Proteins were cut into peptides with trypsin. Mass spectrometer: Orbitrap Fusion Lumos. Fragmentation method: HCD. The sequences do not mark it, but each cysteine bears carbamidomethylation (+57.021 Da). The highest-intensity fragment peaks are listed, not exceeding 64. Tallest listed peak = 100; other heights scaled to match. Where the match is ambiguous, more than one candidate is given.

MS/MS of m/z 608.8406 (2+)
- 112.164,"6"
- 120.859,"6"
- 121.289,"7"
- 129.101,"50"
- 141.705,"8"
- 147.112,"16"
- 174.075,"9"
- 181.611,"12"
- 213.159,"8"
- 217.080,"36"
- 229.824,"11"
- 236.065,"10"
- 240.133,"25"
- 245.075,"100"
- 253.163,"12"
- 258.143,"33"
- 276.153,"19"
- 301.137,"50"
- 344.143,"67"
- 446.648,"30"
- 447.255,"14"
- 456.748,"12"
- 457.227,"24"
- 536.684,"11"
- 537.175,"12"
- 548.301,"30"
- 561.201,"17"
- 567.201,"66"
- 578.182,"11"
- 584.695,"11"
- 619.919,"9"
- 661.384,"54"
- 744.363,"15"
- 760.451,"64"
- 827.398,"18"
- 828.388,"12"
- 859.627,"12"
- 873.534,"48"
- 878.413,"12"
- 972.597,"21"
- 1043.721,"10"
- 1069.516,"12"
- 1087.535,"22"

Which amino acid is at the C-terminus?
Residue: lysine (K).

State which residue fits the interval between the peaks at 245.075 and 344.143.
The residue mass of valine (V) is 99.068, which matches the gap of 99.068.

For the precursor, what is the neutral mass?
M = (m/z − 1.00728) × 2 = 1215.667 Da.

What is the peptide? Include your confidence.
DEVIVLTGKDK (0.99)

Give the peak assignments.
ion	m/z
y1-H2O	129.10
y1	147.11
internal VI	213.16
a2	217.08
b2	245.08
b3	344.14
y4	447.26
b4	457.23
y5	548.30
y6	661.38
y7	760.45
y8	873.53
y9	972.60

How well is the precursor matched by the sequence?
Against the calculated m/z of 608.8428, the error is -3.6 ppm.

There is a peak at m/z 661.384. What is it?
The signal at m/z 661.384 is annotated y6: the last 6 residues (LTGKDK), charge 1+.

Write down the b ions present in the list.
b2, b3 and b4.

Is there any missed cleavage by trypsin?
Missed cleavage count: 1; located after K9.